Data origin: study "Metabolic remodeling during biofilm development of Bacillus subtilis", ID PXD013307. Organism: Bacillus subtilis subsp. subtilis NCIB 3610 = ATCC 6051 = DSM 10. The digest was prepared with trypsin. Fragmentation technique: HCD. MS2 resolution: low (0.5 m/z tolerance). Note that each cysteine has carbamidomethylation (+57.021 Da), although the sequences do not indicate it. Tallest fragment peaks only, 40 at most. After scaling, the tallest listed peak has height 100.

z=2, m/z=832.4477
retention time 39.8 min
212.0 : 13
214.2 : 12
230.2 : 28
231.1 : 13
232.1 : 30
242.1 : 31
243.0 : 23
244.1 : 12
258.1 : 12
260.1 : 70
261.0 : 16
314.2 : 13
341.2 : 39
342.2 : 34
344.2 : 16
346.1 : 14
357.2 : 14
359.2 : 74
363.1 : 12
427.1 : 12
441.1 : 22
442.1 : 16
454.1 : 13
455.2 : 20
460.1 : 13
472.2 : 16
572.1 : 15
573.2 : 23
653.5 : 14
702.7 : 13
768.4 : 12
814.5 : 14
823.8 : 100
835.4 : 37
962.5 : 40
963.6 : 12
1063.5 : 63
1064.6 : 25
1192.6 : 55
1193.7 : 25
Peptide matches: {"QMVLETKPNFLSTR": "confident"}
Monoisotopic mass: 1662.8763 Da
Intensity explained: 67%
Bonds covered: 7 of 13
Protein's organism: Bacillus subtilis
Observed mass: 1662.881 Da
Order not fixed by the main ion series: K7-L11, S12-R14
Peaks accounted for: y3 (363.1) | y8 (962.5) | y9 (1063.5) | y10 (1192.6) | y11++ (653.5) | y13++ (768.4) | b2 (260.1) | b3 (359.2) | b4 (472.2) | y2-H2O (258.1) | y3-NH3 (346.1) | b2-H2O (242.1) | b3-H2O (341.2) | b4-H2O (454.1) | b4-NH3 (455.2) | a2 (232.1) | a5 (573.2) | p-H2O++ (823.8) | y8 M+1 (963.6) | y9 M+1 (1064.6) | y10 M+1 (1193.7)